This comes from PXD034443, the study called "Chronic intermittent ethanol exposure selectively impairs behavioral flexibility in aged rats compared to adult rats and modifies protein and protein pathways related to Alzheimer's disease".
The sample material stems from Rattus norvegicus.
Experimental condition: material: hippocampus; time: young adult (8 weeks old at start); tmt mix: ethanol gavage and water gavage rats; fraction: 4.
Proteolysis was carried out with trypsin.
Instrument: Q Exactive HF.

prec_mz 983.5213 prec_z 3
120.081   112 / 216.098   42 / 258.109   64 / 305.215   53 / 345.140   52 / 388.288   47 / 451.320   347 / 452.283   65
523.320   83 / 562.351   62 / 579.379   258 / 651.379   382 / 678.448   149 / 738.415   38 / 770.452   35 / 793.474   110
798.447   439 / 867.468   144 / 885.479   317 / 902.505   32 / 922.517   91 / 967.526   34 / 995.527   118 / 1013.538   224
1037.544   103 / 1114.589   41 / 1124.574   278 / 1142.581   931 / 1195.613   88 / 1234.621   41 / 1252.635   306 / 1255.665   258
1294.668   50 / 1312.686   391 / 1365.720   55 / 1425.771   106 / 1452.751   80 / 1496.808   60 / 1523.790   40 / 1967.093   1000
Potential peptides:
* (+304.21)-FAQFSQEIGLASLGASDEDVQK(+304.21) (0.99)
Formula: C118[13C]14H208N28[15N]4O43
Theoretical neutral mass: 2947.5424 Da
Error: -0.1 ppm
Explained intensity: 84%
Bond coverage: 21 of 21
Protein match: Tryptophan 5-hydroxylase 2 (Tph2, Q8CGU9)
Protein's organism: Rattus norvegicus
Observed mass: 2947.542 Da
Residues the ladder does not order: none
Interpreted peaks: imm F 120.081, SQ internal 216.098, QE internal 258.109, intact tag 305.215, SQE internal 345.140, y1 451.320, b1 452.283, b2 523.320, y2-NH3 562.351, y2 579.379, b3 651.379, y3 678.448, a4 770.452, y4 793.474, b4 798.447, b5-H2O 867.468, b5 885.479, y5 922.517, b6-H2O 995.527, b6 1013.538, y6 1037.544, a7 1114.589, y7 1124.574, b7 1142.581, y8 1195.613, y9-H2O 1234.621, y9 1252.635, b8 1255.665, b9-H2O 1294.668, b9 1312.686, y10 1365.720, b10 1425.771, y11 1452.751, b11 1496.808, y12 1523.790